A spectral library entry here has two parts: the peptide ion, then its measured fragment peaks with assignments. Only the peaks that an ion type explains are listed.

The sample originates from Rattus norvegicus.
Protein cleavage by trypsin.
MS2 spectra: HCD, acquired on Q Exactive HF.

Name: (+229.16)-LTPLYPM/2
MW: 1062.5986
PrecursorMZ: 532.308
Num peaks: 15
104.0535 2 imm M
136.0759 29 imm Y
150.0582 3 y1+
230.1706 22 tag ion
247.1115 100 y2+
315.2595 4 a1+
343.2547 14 b1+
410.1761 3 y3+
426.2948 3 b2-H2O+
444.3031 30 b2+
523.3469 3 b3-H2O+
626.4476 16 a4+
654.4410 47 b4+
789.5081 20 a5+
817.5038 17 b5+
Match confidence: strong

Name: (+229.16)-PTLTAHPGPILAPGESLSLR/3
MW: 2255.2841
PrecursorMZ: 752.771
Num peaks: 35
110.0718 60 imm H
155.0817 13 internal PG
169.0975 8 internal AP
175.1192 14 y1+
183.1497 19 internal PI-CO
211.1448 7 internal PI
226.1189 6 internal APG
230.1706 38 tag ion
252.1350 8 internal PGP
324.2294 7 internal PIL
365.2187 25 internal PGPI
425.7542 27 b6++
478.3034 16 internal PGPIL
502.7931 23 b8++
541.3563 8 b3+
549.3436 15 internal PGPILA
575.3525 10 y5+
607.8597 17 b10++
642.4047 25 b4+
664.4033 18 b11++
695.4302 10 b5-H2O+
699.9204 17 b12++
703.9056 27 y14++
713.4419 76 b5+
761.4161 6 y7+
822.5058 32 a6+
841.4517 6 y8-NH3+
850.4999 77 b6+
858.4698 100 y8+
929.5071 54 y9+
1042.5913 36 y10+
1155.6813 7 y11+
1252.7277 20 y12+
1309.7539 12 y13+
1406.8040 17 y14+
Match confidence: very strong

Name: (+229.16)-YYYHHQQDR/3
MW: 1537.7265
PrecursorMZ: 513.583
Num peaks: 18
110.0719 100 imm H
112.0879 4 imm R-NH3
136.0760 14 imm Y
158.0929 6 y1-NH3+
175.1195 44 y1+
230.1707 18 tag ion
266.1261 4 internal HQ
342.1659 19 y5++
365.2402 5 a1+
393.2363 15 b1+
418.2063 7 y3+
507.9082 5 precursor-NH3+++
546.2658 32 y4+
556.2945 24 b2+
683.3210 29 y5+
691.3673 8 a3+
719.3588 35 b3+
856.4191 17 b4+
Match confidence: very strong

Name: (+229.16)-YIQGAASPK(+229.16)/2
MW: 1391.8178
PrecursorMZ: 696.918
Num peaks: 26
136.0758 7 imm Y
230.1706 100 tag ion
365.2395 19 a1+
376.2761 20 y1+
393.2335 69 b1+
473.3299 89 y2+
478.3242 9 a2+
506.3187 46 b2+
560.3629 30 y3+
606.3898 6 a3+
631.4009 19 y4+
634.3788 38 b3+
687.9130 16 precursor-H2O++
688.4136 20 precursor-H2O++ 13C
691.4006 14 b4+
702.4379 12 y5+
734.4402 8 a5+
759.4608 41 y6+
762.4374 25 b5+
833.4712 24 b6+
869.5060 5 y7-H2O+
870.4931 11 y7-NH3+
887.5189 33 y7+
892.5118 5 a7+
920.5051 42 b7+
1000.6049 28 y8+
Match confidence: very strong